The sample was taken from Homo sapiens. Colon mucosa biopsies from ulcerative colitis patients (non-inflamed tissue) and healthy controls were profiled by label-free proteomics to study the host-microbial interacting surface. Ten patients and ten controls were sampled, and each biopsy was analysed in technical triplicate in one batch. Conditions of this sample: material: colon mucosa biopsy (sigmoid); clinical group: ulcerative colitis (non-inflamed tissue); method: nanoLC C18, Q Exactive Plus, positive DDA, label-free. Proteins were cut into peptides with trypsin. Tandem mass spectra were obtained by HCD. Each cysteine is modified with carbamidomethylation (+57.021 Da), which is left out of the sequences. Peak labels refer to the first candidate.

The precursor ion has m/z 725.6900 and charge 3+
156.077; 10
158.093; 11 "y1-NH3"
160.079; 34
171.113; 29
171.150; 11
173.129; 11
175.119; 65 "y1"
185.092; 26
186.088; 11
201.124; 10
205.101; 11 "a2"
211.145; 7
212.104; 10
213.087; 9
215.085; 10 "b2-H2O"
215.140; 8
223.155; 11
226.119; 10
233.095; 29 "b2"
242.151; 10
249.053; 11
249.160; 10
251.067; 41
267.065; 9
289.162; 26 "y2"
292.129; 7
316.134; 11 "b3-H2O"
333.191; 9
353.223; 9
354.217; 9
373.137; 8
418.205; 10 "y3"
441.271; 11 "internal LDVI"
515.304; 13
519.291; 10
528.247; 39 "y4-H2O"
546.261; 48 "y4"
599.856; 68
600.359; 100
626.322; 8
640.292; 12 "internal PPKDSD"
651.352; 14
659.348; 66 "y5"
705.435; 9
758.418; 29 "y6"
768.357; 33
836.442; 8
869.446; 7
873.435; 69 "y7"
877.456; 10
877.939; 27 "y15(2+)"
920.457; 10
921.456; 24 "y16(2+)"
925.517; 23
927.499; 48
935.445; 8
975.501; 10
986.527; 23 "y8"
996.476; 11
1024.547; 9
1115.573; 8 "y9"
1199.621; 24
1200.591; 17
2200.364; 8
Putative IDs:
1) MTTSPPKDSDQ[+0.9840]LDVIQENR | 80%
2) MTTSPPKDSDQLDVIQENR isolated at M+1 | 10%
A deamidated peptide is hard to tell from a heavier isotope of the unmodified one.
Protein: E3 ubiquitin-protein ligase UBR4 (UBR4, Q5T4S7)
Residues: 1471-1489
Species: Homo sapiens
Precursor neutral mass: 2174.048 Da